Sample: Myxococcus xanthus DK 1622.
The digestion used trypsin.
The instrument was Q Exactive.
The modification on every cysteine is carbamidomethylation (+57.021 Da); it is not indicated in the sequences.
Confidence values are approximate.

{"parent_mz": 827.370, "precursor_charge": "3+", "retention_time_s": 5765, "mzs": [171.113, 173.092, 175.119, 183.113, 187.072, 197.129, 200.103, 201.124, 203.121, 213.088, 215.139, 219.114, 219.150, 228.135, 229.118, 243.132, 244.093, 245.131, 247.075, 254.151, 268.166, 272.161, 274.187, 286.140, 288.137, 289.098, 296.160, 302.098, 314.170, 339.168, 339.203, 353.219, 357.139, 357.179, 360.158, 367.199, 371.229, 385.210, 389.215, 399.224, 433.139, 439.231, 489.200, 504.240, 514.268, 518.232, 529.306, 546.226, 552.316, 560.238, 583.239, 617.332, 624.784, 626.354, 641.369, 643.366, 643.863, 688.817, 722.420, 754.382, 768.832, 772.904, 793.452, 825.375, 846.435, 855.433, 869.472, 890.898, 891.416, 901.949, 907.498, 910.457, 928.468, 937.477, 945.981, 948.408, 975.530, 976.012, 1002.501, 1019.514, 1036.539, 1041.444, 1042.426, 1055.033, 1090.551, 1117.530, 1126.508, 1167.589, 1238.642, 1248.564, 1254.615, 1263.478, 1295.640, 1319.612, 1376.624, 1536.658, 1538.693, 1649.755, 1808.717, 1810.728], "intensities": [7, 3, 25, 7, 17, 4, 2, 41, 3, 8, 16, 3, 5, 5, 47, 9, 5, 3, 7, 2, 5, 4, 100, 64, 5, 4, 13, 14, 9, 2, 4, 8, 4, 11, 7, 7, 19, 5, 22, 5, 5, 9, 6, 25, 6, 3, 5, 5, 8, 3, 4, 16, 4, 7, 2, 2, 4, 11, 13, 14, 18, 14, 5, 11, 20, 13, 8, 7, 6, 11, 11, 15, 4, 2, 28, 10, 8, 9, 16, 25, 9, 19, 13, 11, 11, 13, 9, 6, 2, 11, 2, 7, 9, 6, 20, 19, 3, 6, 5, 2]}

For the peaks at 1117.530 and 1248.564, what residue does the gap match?
The gap equals 131.034 and corresponds to methionine (M), which has a residue mass of 131.040.

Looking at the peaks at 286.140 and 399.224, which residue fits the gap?
The separation is 113.084, consistent with leucine or isoleucine (L/I) at residue mass 113.084.

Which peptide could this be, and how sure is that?
VEGIGEDMLCGAMDFTHLDDVR
Confidence: 0.99
Also possible: none close

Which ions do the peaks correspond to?
  175.119 y1
  274.187 y2
  389.215 y3
  504.240 y4
  617.332 y5
  754.382 y6
  855.433 y7
  1002.501 y8
  1117.530 y9
  1248.564 y10
  624.784 y10^2
  1319.612 y11
  1376.624 y12
  688.817 y12^2
  1536.658 y13
  768.832 y13^2
  1649.755 y14
  825.375 y14^2
  890.898 y15^2
  948.408 y16^2
  1041.444 y18^2
  229.118 b2
  286.140 b3
  399.224 b4
  201.124 a2
  371.229 a4
  171.113 internal GI
  187.072 internal EG
  228.135 internal GIG
  245.131 internal ML
  247.075 internal DM
  289.098 internal CGA
  302.098 internal GED
  357.179 internal EGIG
  360.158 internal DML
  433.139 internal GEDM
  489.200 internal EDML

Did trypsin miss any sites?
There are none.

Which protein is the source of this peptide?
Cystathionine beta-synthase (MXAN_2041, Q1DAQ3), residues 229 to 250.

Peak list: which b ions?
b2, b3 and b4.